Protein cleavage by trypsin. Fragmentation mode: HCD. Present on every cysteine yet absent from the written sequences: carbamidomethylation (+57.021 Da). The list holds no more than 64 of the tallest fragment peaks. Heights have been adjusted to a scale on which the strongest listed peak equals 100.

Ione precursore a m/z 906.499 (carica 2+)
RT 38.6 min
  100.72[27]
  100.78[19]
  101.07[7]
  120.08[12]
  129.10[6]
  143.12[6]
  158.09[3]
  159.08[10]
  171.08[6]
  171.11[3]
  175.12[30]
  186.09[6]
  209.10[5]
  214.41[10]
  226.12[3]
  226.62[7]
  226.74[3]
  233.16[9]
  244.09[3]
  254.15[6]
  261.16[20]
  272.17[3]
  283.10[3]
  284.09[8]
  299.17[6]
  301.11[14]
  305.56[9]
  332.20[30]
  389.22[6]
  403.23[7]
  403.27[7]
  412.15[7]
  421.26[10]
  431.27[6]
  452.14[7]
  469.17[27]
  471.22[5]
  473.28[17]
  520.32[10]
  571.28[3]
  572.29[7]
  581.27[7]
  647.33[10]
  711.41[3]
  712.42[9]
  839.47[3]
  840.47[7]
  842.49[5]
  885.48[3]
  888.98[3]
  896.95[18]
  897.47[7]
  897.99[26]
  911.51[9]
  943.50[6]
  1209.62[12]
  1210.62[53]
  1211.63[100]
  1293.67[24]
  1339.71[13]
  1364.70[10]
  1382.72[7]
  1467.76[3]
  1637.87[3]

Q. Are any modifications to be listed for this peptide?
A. No reportable modification.

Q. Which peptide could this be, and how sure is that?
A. LFAVAPNRNLNEQGLR
Confidence: 99%
Not ruled out: n/a

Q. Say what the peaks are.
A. 101.07 immonium Q; 120.08 immonium F; 158.09 y(1)-NH3; 175.12 y(1); 233.16 a(2); 261.16 b(2); 299.17 internal QGL; 332.20 b(3); 389.22 internal FAVA; 403.27 a(4); 431.27 b(4); 471.22 internal NLNE; 473.28 y(4); 647.33 y(11)-NH3^2; 897.99 precursor-NH3^2; 943.50 y(8); 1293.67 y(11)-NH3; 1339.71 b(12); 1364.70 y(12)-NH3; 1467.76 b(13); 1637.87 b(15)